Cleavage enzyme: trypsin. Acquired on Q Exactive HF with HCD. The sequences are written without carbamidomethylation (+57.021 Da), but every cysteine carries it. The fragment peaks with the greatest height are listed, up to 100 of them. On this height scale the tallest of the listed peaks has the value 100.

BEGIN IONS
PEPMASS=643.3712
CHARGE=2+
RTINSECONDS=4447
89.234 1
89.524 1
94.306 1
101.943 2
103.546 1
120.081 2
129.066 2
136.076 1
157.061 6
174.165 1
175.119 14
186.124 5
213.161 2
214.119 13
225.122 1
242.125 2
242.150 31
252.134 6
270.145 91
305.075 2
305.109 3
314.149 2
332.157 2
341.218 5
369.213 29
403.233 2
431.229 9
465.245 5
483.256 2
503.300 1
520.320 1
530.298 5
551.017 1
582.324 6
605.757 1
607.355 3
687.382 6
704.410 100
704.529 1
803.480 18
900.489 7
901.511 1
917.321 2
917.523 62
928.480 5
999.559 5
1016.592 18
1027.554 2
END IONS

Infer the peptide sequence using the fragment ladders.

The 2+ precursor ion, m/z 643.3712, has neutral mass 1284.728 Da.

With water plus a proton (19.018) as the starting point, the y ladder from the C-terminus reads:
y1 175.119: +156.101 = R
y 520.320: +345.201 = an unresolved gap
y 607.355: +87.035 = S
y 704.410: +97.055 = P
y 803.480: +99.070 = V
y 917.523: +114.043 = N
y 1016.592: +99.069 = V
Last y ion to MH+: 269.14 = an unresolved gap

b series read N-terminus first; origin at a proton (1.007):
b1 157.061: +156.054 = Q with the terminal +27.99
b2 270.145: +113.084 = L/I
b3 369.213: +99.068 = V
b4 483.256: +114.043 = N
b5 582.324: +99.068 = V

Result: [Formyl]-QLVNVPS<345.201>R, incomplete where a mass is shown. L = Leu or Ile.

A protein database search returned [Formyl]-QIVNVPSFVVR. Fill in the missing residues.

FVV weighs 345.205, for the gap of 345.201.
Whole peptide: calculated 1284.719 Da, measured 1284.728.

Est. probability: 90%
Identified fragments: F immonium (120.081); a1 (129.066); b1 (157.061); y1 (175.119); int. VN-28 (186.124); int. IV (213.161); int. VN (214.119); a2 (242.150); b2-18 (252.134); b2 (270.145); a3 (341.218); b3 (369.213); int. VPSF (431.229); b4-18 (465.245); b4 (483.256); y4-17 (503.300); y4 (520.320); int. PSFVV (530.298); b5 (582.324); y5 (607.355); y6-17 (687.382); y6 (704.410); y7 (803.480); y8-17 (900.489); y8 (917.523); y9-17 (999.559); y9 (1016.592)